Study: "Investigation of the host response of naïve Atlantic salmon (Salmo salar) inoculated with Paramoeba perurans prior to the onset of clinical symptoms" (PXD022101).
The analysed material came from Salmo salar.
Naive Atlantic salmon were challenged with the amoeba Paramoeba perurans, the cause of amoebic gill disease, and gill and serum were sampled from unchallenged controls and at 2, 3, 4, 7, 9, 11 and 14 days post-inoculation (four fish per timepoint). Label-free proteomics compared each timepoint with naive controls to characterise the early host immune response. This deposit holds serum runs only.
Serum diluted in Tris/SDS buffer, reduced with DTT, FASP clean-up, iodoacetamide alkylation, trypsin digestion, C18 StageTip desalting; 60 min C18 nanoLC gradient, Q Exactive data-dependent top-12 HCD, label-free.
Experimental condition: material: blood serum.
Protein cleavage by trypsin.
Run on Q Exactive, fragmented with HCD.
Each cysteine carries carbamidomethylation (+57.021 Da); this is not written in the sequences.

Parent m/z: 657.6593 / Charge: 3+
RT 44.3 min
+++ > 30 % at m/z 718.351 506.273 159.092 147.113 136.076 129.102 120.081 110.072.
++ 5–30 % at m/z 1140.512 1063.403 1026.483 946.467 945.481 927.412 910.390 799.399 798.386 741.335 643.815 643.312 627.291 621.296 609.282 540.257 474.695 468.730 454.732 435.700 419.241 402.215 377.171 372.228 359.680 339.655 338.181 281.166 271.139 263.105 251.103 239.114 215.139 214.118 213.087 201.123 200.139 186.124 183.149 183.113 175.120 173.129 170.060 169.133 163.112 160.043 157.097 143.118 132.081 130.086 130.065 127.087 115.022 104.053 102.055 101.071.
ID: HTVMASWGGVNIPDSPFR (high, 90%)
Modifications: none | Calculated mass: 1969.9469 Da | Precursor error: +4.7 ppm | Backbone bonds with an ion: 13 of 17 | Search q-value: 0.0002 | Residues the ladder does not order: H1-T2, M4-A5, W7-G8, P16-F17
Annotated peaks:
y6	718.351
y4	506.273
W immonium	159.092
H immonium	110.072
F immonium	120.081
int GV-CO	129.102
b9	927.412
y8	945.481
b2	239.114
y6^2+	359.680
y1	175.120
int TV-CO	173.129
M immonium	104.053
b6	627.291
b6-H2O	609.282
b11	1140.512
int PD	213.087
int GV	157.097
b5	540.257
y5	621.296
b3	338.181
b10	1026.483
int VN-CO	186.124
int TV-H2O	183.113
int TV	201.123
int GVN	271.139
y3	419.241
int VN	214.118
b8^2+	435.700
y3-NH3	402.215